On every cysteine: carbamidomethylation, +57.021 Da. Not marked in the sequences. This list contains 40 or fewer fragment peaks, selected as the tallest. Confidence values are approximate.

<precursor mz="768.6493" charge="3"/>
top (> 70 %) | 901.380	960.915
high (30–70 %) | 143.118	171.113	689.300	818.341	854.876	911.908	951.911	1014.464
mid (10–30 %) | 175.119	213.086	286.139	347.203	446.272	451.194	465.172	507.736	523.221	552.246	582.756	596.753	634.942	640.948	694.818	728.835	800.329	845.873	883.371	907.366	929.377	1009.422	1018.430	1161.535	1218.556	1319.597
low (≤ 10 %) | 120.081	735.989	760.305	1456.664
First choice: VADPDHDHTGFLT(+79.97)EY(+79.97)VATR
How sure: 99%
Modifications: phosphorylation on T13 and phosphorylation on Y15; Formula: C94H140N26O38P2; Mass error: -1.6 ppm; Source protein: Mitogen-activated protein kinase 1 (MAPK1, P28482); Residues: 173-191; Organism: Homo sapiens; Neutral mass: 2302.926 Da; Residues the ladder does not order: V1-A2, P4-G10, L12-T13, A17-T18
What each peak is: [(120.08, "imm. F"), (143.12, "a2+"), (171.11, "b2+"), (175.12, "y1+"), (213.09, "internal-DP"), (286.14, "b3+"), (347.20, "y3+"), (446.27, "y4+"), (451.19, "y7-H3PO4++"), (465.17, "internal-DPDH"), (507.74, "y8-H3PO4++"), (523.22, "b10++"), (596.75, "b11++"), (689.30, "y5+"), (694.82, "b13-H3PO4++"), (728.84, "y12-H3PO4++"), (735.99, "parent-H3PO4+++"), (800.33, "y6-H2O+"), (818.34, "y6+"), (854.88, "y14-H3PO4++"), (901.38, "y7-H3PO4+"), (960.92, "y16-H3PO4++"), (1014.46, "y8-H3PO4+"), (1018.43, "y17-H3PO4++"), (1161.54, "y9-H3PO4+"), (1218.56, "y10-H3PO4+"), (1319.60, "y11-H3PO4+"), (1456.66, "y12-H3PO4+")]

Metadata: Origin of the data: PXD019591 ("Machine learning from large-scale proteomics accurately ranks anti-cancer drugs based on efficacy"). Taxonomy: Homo sapiens. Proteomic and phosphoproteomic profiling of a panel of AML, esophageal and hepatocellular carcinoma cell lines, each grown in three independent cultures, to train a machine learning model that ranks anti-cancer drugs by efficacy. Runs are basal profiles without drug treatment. The sample: material: cancer cell line. Digestion of the proteins employed trypsin. What were the spectra measured on? Q Exactive Plus.